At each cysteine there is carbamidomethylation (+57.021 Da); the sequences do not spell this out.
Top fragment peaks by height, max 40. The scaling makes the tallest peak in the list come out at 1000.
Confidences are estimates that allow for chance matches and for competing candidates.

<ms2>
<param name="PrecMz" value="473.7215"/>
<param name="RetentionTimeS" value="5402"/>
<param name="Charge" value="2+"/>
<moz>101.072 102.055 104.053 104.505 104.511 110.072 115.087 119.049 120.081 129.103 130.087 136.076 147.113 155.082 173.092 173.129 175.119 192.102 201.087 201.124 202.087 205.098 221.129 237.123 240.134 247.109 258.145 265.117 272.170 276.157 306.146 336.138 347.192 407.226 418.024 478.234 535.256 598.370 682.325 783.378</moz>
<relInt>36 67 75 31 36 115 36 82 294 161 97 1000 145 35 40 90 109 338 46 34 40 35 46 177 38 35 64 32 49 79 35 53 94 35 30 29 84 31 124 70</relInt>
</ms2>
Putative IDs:
1) YTFGMAEK	99%
Mods: none
Chemical formula: C43H63N9O13S
Precursor error: +1.9 ppm
Intensity explained: 70%
Protein match: Lon protease (lon_2, A0ABR4R9Y2)
Position in protein: 597-604
Neutral mass: 945.428 Da
Ions assigned:
136.076 imm(Y)
120.081 imm(F)
237.123 a2
129.103 y1-H2O
147.113 y1
682.325 y6
130.087 y1-NH3
347.192 y3
535.256 y5
276.157 y2
104.053 imm(M)
783.378 y7
102.055 imm(E)
258.145 y2-H2O
336.138 FGM internal
201.087 AE internal
173.092 AE-CO internal
306.146 TFG internal
247.109 b2-H2O
205.098 FG internal
265.117 b2
478.234 y4

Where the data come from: The sample was prepared from Bordetella bronchiseptica. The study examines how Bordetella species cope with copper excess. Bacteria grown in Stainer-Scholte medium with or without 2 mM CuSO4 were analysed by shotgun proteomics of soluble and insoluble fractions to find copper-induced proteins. Proteins were cut into peptides with trypsin. Tandem mass spectra were obtained on Q Exactive.